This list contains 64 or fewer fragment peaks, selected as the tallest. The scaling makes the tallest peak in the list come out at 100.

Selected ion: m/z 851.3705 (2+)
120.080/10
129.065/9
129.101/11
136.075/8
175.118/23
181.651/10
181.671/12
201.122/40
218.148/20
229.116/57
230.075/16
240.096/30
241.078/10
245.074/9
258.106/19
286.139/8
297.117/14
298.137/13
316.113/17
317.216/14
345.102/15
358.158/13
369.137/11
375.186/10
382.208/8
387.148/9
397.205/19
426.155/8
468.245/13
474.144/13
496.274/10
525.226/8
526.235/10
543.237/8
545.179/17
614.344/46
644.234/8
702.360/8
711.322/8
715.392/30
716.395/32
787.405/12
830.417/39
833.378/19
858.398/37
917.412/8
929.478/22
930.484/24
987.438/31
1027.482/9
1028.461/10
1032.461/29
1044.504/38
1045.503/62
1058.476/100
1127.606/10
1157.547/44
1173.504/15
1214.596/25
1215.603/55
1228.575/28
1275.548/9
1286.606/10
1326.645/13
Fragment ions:
- 120.080: imm F
- 136.075: imm Y
- 175.118: y1+
- 230.075: b2+
- 316.113: int. DEA
- 345.102: b3+
- 474.144: b4+
- 545.179: b5+
- 644.234: b6+
- 711.322: y6+
- 858.398: y7+
- 987.438: y8+
- 1058.476: y9+
- 1157.547: y10+
- 1228.575: y11+
Possible identities:
  NDDEAVAEFNATYSR (confidence 99%)
Modifications: none
Theoretical neutral mass: 1700.7278 Da
Precursor error: -0.8 ppm
Explained intensity: 29%
Organism: Mycobacterium tuberculosis
Probable second peptide in the scan: VEEQGLDVDTPAEVAK/2 at m/z 850.42, with y2+ 218.148, b2+ 229.116, y3+ 317.216, b3+ 358.158, b5+ 543.237, y6+ 614.344, y7+ 715.392, y8+ 830.417, y9+ 929.478, y10+ 1044.504

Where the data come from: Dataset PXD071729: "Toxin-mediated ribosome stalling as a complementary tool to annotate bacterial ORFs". Organism: Mycobacterium tuberculosis H37Rv. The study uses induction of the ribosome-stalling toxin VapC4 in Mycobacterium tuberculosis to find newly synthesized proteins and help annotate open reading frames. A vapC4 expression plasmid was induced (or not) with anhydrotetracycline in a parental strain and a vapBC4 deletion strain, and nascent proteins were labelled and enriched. The protease here was trypsin. The experiment used Orbitrap Eclipse as its mass spectrometer.